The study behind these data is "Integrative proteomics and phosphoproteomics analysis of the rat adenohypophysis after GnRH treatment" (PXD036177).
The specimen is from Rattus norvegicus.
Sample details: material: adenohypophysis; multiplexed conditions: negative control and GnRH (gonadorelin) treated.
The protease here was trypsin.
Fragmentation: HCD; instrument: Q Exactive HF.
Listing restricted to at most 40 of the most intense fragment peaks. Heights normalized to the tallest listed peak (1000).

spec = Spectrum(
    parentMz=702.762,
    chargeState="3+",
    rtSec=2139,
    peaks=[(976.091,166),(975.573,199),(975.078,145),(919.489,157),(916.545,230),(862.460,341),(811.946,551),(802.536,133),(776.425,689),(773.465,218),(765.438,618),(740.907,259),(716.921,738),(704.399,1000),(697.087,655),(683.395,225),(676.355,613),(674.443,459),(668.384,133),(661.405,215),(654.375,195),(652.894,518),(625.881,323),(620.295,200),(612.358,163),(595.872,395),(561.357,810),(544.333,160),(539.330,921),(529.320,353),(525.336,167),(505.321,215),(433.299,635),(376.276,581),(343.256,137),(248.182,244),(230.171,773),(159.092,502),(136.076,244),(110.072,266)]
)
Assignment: [TMT6plex]-K[TMT6plex]GTGFQLNQLQGK[TMT6plex]
Conf.: confident
Lower-ranked matches: -
Modifications: a TMT 6/10/11-plex tag on the N-terminus, a TMT 6/10/11-plex tag on K1 and a TMT 6/10/11-plex tag on K13 | Elemental formula: C86[13C]12H163N22[15N]3O25 | Monoisotopic mass: 2105.2566 Da | Backbone bonds with an ion: 7 of 12 | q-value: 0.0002 | Observed mass: 2105.264 Da | Order taken from the database: K1-Q6
Identified fragments: y1+ (376.276); y2+ (433.299); y3+ (561.357); y4+ (674.443); y6+ (916.545); b6++ (539.330); b7++ (595.872); b8++ (652.894); b9++ (716.921); b10++ (773.465); y3-NH3+ (544.333); prec-NH3+++ (697.087); whole tag (230.171)